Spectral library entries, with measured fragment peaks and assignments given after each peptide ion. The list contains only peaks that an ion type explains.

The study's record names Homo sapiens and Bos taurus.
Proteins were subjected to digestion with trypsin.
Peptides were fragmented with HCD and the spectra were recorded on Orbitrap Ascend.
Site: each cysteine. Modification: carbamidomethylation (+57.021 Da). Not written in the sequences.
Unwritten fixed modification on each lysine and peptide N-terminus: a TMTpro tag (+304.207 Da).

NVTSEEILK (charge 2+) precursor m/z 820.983
305.211	40	tag ion
419.250	44	b1
451.316	100	y1
490.327	11	a2
518.316	31	b2
564.394	39	y2
619.367	30	b3
677.471	20	y3
706.399	19	b4
806.517	16	y4
811.973	43	precursor-H2O++
812.450	47	precursor-NH3++
835.434	24	b5
935.560	13	y5
964.484	55	b6
1022.588	24	y6
1077.561	54	b7
1123.641	31	y7
1190.645	49	b8
1222.695	28	y8
Probability: 0.99

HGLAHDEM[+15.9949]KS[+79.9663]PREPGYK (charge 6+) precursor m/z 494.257
136.075	100	Imm-Y
221.639	16	b1++
226.163	4	y1++
250.150	9	b2++
253.092	4	int. HD
274.162	3	b5+++
305.212	29	tag ion
306.691	6	b3++
312.504	5	b6+++
342.209	4	b4++
355.518	5	b7+++
383.200	4	int. PRE
410.738	3	b5++
442.269	5	b1
451.316	76	y1
468.253	13	b6++
499.291	12	b2
532.775	4	b7++
537.274	11	int. PREPG
575.827	14	y7++
584.381	4	a3
612.375	10	b3
614.378	7	y2
683.411	14	b4
Probability: 0.99

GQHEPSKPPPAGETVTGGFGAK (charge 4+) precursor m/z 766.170
305.212	19	tag ion
314.175	8	b3++
378.701	12	b4++
451.315	44	y1
490.286	14	b2
522.355	29	y2
579.373	96	y3
627.353	10	b3
674.699	38	b14+++
678.381	8	b7-NH3++
686.893	100	b7++
707.719	21	b15+++
726.425	28	b8-H2O++
735.401	24	b8++
741.403	15	b16+++
756.398	25	b4
760.406	22	b17+++
761.918	8	precursor-NH3++++
779.416	29	b18+++
783.466	20	y5
828.431	10	b19+++
840.481	39	y6
845.468	8	y15++
847.439	8	b20+++
941.530	39	y7
961.015	10	b13++
1061.062	9	b15++
1372.763	9	b7
Probability: 0.99